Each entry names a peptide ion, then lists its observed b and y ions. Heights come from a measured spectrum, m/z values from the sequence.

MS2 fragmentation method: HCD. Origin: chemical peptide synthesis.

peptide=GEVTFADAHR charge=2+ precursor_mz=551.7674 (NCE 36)
  175.1190   430 = y1
  187.0713   829 = b2
  286.1397   180 = b3
  312.1779   70 = y2
  358.6774   50 = y6 2+
  383.2150   629 = y3
  387.1874   100 = b4
  409.2012   70 = y7 2+
  498.2419   360 = y4
  569.2791   879 = y5
  716.3475   829 = y6
  817.3951   999 = y7
  916.4636   150 = y8

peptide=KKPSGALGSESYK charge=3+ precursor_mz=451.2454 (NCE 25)
  129.1022   60 = b2 2+
  147.1128   30 = y1
  257.1972   20 = b2
  285.1739   80 = b6 2+
  307.1450   40 = y5 2+
  335.6558   60 = y6 2+
  341.7159   230 = b7 2+
  370.2267   30 = b8 2+
  392.1978   170 = y7 2+
  397.2082   80 = y3
  413.7427   10 = b9 2+
  478.2640   10 = b10 2+
  498.3035   20 = b5
  521.7800   20 = b11 2+
  526.2507   80 = y4
  548.2695   40 = y11 2+
  569.3406   300 = b6
  603.3117   20 = b12 2+
  612.3170   40 = y12 2+
  613.2828   170 = y5
  670.3043   999 = y6
  682.4246   40 = b7
  739.4461   10 = b8
  783.3883   140 = y7

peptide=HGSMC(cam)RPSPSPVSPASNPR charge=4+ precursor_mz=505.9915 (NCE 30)
  175.1190   10 = y1
  195.0876   90 = b2
  272.1717   40 = y2
  282.1197   10 = b3
  321.1719   529 = y6 2+
  364.6879   110 = y7 2+
  386.2146   20 = y3
  457.1920   70 = b8 2+
  460.8764   70 = b13 3+
  473.2467   270 = y4
  506.2645   310 = y10 2+
  544.2838   340 = y5
  549.2344   999 = b10 2+
  597.7608   70 = b11 2+
  641.3365   639 = y6
  647.2950   330 = b12 2+
  690.8110   220 = b13 2+
  728.3686   310 = y7
  827.4370   20 = y8
  1097.4615   20 = b10

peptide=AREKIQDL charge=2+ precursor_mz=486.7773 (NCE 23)
  132.1019   71 = y1
  228.1455   36 = b2
  247.1288   178 = y2
  363.7165   196 = b6 2+
  375.1874   143 = y3
  421.2299   999 = b7 2+
  485.2831   125 = b4
  598.3671   232 = b5
  726.4257   232 = b6
  745.4091   36 = y6

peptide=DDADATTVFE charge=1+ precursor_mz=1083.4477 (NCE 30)
  148.0604   50 = y1
  231.0612   237 = b2
  295.1288   562 = y2
  302.0983   549 = b3
  417.1252   924 = b4
  488.1623   999 = b5
  589.2100   262 = b6
  690.2577   112 = b7
  789.3261   62 = b8

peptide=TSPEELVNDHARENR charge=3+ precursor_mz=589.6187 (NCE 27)
  189.0870   131 = b2
  289.1619   26 = y2
  391.7044   131 = y6 2+
  506.2394   79 = y8 2+
  555.7736   158 = y9 2+
  612.3156   184 = y10 2+
  676.8369   500 = y11 2+
  741.3582   316 = y12 2+
  782.4016   53 = y6
  789.8846   999 = y13 2+

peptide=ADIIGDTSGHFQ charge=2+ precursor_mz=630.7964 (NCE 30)
  147.0764   220 = y1
  187.0713   110 = b2
  294.1448   40 = y2
  300.1554   749 = b3
  413.2395   50 = b4
  431.2037   100 = y3
  481.2223   40 = y9 2+
  488.2252   80 = y4
  575.2573   90 = y5
  676.3049   140 = y6
  791.3318   130 = y7
  848.3533   999 = y8
  961.4374   360 = y9
  1074.5215   20 = y10